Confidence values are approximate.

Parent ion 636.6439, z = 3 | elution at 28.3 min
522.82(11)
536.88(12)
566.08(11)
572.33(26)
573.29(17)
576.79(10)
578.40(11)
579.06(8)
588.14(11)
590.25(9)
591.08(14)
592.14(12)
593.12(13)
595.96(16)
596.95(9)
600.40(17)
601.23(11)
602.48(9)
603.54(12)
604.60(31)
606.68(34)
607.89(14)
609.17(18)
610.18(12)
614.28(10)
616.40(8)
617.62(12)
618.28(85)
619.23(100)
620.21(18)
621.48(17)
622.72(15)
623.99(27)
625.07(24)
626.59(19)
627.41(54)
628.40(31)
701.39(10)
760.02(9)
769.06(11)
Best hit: M[Oxidation]KTPVQYSQQQNSPQK (0.90)
Theoretical neutral mass: 1906.9207 Da | Matched intensity: 8% | Backbone bonds with an ion: 2 of 15 | Taxon: Homo sapiens | Observed mass: 1906.910 Da | Order not shown by the fragments: M1-Y7, S8-S13, P14-K16
Ion assignments: y9 2+ 522.82, b13 2+ 769.06, y10 2+ or b10 2+ 604.60, y6 or b6 701.39

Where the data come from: Organism(s): Homo sapiens. The protease here was trypsin. Instrument = LTQ Orbitrap Velos; fragmentation = CID. MS2 resolution: low (0.5 m/z tolerance).